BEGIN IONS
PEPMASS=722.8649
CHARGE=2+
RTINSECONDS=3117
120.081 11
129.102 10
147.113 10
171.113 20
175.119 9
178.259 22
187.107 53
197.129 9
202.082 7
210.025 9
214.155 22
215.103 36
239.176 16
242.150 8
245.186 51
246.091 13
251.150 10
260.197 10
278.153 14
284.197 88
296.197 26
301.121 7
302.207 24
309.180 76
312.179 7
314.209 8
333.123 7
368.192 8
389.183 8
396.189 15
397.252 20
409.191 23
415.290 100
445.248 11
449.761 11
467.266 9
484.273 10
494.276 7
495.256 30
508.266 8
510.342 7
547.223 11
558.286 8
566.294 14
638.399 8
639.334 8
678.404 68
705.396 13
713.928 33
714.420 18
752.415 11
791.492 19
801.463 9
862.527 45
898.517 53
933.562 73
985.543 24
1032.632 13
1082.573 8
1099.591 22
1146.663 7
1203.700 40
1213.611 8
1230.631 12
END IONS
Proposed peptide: DVMNSPYQIHIK, 99%
PTMs: none; Molecular formula: C64H101N17O19S; Intensity explained: 25%; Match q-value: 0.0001; Species: Mus musculus; Stretches of unproven order: D1-V2
Peak identities:
ion	m/z
y1	147.113
y2	260.197
y3	397.252
y4	510.342
y5	638.399
y6	801.463
y7	898.517
y7²⁺	449.761
y8	985.543
y9	1099.591
y10	1230.631
b2	215.103
b5	547.223
y1-H2O	129.102
y8-H2O²⁺	484.273
y9-NH3	1082.573
y10-NH3	1213.611
a2	187.107
int. MNS	333.123
int. PYQ	389.183
int. PYQIHI	752.415

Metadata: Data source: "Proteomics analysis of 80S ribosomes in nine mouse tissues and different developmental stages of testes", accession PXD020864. Sample species: Mus musculus. Conditions of this sample: material: liver; time: adult; extract: 80S ribosome (monosome) proteins. The proteins had been digested by trypsin. Precursors were fragmented using HCD; instrument: Orbitrap Fusion Lumos.